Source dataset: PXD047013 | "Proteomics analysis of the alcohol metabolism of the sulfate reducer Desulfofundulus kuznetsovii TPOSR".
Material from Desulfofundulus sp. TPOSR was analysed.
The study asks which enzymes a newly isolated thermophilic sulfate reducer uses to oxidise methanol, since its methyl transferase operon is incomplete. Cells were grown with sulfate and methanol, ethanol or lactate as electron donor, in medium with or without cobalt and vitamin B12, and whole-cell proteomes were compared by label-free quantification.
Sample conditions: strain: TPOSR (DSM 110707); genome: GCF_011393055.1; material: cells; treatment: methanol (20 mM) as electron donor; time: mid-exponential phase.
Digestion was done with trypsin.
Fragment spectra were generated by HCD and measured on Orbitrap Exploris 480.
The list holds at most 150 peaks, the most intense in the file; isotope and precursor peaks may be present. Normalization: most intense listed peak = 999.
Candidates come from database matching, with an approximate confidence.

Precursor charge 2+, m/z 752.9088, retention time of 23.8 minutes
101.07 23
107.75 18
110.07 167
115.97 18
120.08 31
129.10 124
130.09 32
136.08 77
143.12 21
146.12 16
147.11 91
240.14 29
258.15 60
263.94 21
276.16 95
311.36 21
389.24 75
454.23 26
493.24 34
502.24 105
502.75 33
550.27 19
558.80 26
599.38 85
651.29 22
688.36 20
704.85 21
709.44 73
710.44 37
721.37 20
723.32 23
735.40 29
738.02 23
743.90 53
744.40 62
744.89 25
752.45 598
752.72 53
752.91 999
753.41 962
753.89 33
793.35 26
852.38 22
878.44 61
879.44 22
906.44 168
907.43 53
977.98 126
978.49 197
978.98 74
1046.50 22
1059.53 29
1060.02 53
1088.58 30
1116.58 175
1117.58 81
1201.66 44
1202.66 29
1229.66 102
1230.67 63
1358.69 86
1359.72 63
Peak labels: parent^2+ = 752.91 | parent^2+ 13C = 753.41 | b9 = 1116.58 | b7 = 906.44 | y1-18 = 129.10 | b8^2+ = 502.24 | b10 = 1229.66 | y2 = 276.16 | y1 = 147.11 | b11 = 1358.69 | y5 = 599.38 | b9 13C = 1117.58 | imm(Y) = 136.08 | y3 = 389.24 | b10 13C = 1230.67 | parent-17^2+ = 744.40 | a7 = 878.44 | y2-18 = 258.15 | b7 13C = 907.43 | parent-18^2+ = 743.90 | a10 = 1201.66 | b8-18^2+ = 493.24 | b8^2+ 13C = 502.75 | y1-17 = 130.09 | a9 = 1088.58 | a10 13C = 1202.66 | b6 = 793.35 | b9^2+ = 558.80 | a7 13C = 879.44 | b9-17^2+ = 550.27
Potential peptides:
* EYTRENLPLLEK | confident, 99%
PTMs: none | Share of listed intensity explained: 66% | Bond coverage: 6 of 11 | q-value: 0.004 | Termini: one end was not made by the enzyme | Order not shown by the fragments: E1-N6